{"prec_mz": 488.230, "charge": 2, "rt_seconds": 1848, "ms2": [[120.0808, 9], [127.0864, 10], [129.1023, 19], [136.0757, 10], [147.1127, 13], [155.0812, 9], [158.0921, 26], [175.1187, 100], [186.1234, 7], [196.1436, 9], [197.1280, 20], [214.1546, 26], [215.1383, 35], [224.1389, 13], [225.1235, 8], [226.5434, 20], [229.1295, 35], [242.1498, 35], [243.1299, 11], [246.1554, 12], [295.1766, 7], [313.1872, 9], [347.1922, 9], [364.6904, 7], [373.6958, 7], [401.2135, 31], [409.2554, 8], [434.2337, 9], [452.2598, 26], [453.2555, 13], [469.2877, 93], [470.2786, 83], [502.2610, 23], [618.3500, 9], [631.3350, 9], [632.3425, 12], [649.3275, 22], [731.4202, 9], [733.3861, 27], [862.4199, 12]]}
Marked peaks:
y1 +R 175.12
y3 +PE 401.21
y4 +T 502.26
y5 +F 649.33
y6^2+ +P 373.70
y1-NH3 158.09
y6-H2O^2+ 364.69
imm(F) 120.08
Assignment: GDGPFTPER
Estimated confidence: almost certain
Modifications: none
Formula: C42H62N12O15
Calculated monoisotopic mass: 974.4458 Da
Bonds covered: 5 of 8
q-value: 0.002
Source protein: Probable butyrate kinase (buk, A0ABX5QPX2)
Protein's organism: Fervidobacterium changbaicum
Observed mass: 974.445 Da
Residues whose order the peaks leave open: G1-G3, P7-E8

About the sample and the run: This one is from Fervidobacterium changbaicum. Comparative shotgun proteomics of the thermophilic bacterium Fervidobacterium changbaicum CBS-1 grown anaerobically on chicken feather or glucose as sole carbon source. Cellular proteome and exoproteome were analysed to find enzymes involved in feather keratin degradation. Sample conditions: strain: CBS-1; genome: CP026721. enzyme=trypsin. Instrument | Orbitrap Exploris 480.